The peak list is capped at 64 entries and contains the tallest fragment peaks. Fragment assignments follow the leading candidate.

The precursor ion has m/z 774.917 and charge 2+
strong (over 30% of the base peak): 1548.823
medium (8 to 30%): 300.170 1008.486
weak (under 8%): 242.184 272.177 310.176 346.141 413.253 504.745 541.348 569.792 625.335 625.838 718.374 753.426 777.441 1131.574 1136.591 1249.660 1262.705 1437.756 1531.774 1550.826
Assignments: 272.177 -> a2 | 300.170 -> b2 | 310.176 -> y2 | 346.141 -> int(DVM) | 413.253 -> b3 | 504.745 -> y8^2 | 541.348 -> b4 | 625.335 -> y10^2 | 718.374 -> y11^2 | 753.426 -> b6 | 1008.486 -> y8 | 1136.591 -> y9 | 1249.660 -> y10 | 1548.823 -> p
Putative peptide: IWLKPDVMQQYK (secure)
Mods: none | Molecular formula: C73H113N17O18S | Cleavages seen: 6 of 11 | Protein: Transporter, hydrophobe/amphiphile efflux-1 (HAE1) family (Fjoh_4131, A5FCD3) | Position in protein: 187-198 | Taxon: Flavobacterium johnsoniae | Neutral mass: 1547.819 Da | Order not shown by the fragments: P5-D6, V7-Q10, Y11-K12

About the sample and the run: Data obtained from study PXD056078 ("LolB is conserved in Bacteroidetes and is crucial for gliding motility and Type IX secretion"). The specimen is from Flavobacterium johnsoniae. The digesting enzyme was trypsin. The spectra were recorded on timsTOF Pro.